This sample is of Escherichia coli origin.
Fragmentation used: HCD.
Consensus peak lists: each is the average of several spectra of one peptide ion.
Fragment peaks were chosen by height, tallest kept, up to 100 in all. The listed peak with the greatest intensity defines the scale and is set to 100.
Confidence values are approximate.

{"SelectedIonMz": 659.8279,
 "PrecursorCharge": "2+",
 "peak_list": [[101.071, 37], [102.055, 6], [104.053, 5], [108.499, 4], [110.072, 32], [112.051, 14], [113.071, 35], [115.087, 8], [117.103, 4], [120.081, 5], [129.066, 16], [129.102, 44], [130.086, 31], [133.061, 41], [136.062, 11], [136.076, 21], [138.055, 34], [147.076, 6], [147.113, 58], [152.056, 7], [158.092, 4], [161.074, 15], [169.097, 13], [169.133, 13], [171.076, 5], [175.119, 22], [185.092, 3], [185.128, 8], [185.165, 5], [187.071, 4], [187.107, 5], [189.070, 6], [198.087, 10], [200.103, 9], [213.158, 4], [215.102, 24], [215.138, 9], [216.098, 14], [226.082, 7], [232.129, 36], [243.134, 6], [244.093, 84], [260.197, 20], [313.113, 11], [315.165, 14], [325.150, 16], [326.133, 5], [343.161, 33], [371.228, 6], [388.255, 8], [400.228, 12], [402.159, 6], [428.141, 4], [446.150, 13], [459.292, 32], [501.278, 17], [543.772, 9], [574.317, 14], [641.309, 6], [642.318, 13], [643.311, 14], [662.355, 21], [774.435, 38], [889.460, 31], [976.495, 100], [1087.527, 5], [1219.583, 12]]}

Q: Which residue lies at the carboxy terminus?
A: Lysine, symbol K.

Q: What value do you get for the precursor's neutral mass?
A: The calculation (m/z − 1.00728) × 2 returns 1317.641 Da.

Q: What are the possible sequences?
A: VN[Deamidated]QSDISDAQIK (99%)

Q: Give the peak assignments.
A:
y1 +K 147.11
y2 +I 260.20
y3 +Q 388.26
y4 +A 459.29
y5 +D 574.32
y7 +IS 774.44
y8 +D 889.46
y9 +S 976.50
y11 +N[Deamidated]Q 1219.58
b2 +VN[Deamidated] 215.10
b3 +Q 343.16
y1-H2O 129.10
y1-NH3 130.09
y3-NH3 371.23
y10-NH3 1087.53
y10-H2O++ 543.77
b3-H2O 325.15
b3-NH3 326.13
a2 187.11
a3 315.17
internal SDAQ 402.16
internal N[Deamidated]QSD 446.15
imm Q 101.07

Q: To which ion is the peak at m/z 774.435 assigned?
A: m/z 774.435 is assigned as y7, that is, the last 7 residues (ISDAQIK), charge 1+.

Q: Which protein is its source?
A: Transcriptional regulator YqjI (yqjI, P64588), residues 179 to 190.